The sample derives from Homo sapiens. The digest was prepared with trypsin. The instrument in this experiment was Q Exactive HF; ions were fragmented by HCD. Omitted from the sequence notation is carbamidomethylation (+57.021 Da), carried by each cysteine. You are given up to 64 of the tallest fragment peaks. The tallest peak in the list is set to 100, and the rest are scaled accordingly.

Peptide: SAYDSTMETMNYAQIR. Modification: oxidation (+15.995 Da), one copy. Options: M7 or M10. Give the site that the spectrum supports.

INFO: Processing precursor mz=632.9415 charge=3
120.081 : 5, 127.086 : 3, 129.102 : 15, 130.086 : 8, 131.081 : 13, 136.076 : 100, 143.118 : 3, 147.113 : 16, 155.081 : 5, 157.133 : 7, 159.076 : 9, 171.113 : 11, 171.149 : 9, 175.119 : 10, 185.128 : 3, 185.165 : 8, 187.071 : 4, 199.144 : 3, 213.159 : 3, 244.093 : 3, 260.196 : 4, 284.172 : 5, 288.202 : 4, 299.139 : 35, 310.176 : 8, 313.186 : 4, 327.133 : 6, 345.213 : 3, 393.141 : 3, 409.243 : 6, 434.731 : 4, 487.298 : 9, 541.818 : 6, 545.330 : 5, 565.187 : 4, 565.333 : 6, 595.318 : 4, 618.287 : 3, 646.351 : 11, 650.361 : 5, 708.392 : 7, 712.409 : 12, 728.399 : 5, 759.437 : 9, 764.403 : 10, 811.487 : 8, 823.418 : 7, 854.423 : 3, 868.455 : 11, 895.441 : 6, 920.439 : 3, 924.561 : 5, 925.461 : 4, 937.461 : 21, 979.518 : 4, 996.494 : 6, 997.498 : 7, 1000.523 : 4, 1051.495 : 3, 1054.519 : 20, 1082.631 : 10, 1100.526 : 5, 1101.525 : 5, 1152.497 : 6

M7 accounts for y7 at 895.441 and y8 at 996.494, which M10 cannot do. The modification sits at M7, so the peptide is SAYDSTM[Oxidation]ETMNYAQIR.

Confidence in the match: firm
Matched peaks:
131.081: a2
136.076: immonium Y
159.076: b2
175.119: y1
288.202: y2
313.186: AQI internal
487.298: y4
650.361: y5
764.403: y6
895.441: y7
996.494: y8
Further peaks fit a co-eluting peptide: YYNDYGDIIK [z=2] - y1 147.113, y2 260.196, b2 327.133, y5 545.330, y6 708.392, y7 823.418, y8 937.461, y9 1100.526